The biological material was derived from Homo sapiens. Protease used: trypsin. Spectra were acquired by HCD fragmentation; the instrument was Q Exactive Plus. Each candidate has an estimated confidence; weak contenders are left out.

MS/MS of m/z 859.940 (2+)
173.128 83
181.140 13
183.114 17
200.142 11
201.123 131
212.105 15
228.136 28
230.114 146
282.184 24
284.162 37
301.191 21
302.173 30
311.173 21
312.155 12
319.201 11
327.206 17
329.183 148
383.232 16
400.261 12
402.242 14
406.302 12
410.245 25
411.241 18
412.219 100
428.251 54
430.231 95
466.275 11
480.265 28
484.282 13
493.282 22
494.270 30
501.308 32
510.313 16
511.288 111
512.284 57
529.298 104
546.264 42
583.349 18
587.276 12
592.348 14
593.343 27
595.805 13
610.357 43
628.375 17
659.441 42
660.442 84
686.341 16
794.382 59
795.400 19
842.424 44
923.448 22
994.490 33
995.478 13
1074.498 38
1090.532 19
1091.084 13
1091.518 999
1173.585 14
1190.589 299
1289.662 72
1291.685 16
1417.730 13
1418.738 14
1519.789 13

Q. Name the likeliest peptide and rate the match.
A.
#1 TVTQVVPAEGQENGQR[Label:13C(6)] | confident, 99%

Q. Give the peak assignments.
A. y_1 181.140, y_4 480.265, y_7 794.382, y_10 1091.518, y_10^2 546.264, y_11 1190.589, y_11^2 595.805, y_12 1289.662, y_13 1417.730, b_2 201.123, b_3 302.173, b_4 430.231, b_5 529.298, b_6 628.375, y_10-NH3 1074.498, y_11-NH3^2 587.276, b_2-H2O 183.114, b_3-H2O 284.162, b_4-H2O 412.219, b_5-H2O 511.288, b_6-H2O 610.357, a_2 173.128, a_5 501.308, int. QV-CO 200.142, int. TQ-H2O 212.105, int. QV 228.136, int. TQ 230.114, int. VTQ-H2O 311.173, int. QVV 327.206, int. VTQ 329.183, int. VTQV 428.251, y_13+i 1418.738

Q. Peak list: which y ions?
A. y1, y4, y7, y10, y11, y12 and y13.